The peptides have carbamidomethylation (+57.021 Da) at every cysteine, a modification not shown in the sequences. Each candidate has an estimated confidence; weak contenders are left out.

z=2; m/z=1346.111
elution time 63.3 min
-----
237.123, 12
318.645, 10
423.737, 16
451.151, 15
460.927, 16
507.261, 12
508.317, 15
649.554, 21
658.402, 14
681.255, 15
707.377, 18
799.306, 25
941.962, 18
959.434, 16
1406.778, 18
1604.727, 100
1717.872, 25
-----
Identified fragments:
- y(4), 507.261
- y(6), 707.377
- y(13), 1604.727
- b(6)-H2O, 681.255
- a(2), 237.123
- int. PYTCNY, 799.306
Hits:
1. TYDGDFFQLPYTCNYVLSSLCK	60%

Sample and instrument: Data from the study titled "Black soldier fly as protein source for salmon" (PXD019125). Species sampled: Salmo salar. The sample: material: skin mucus; time: 7 weeks of feeding. Protease for the digest: trypsin. The instrument in this experiment was Q Exactive; ions were fragmented by HCD.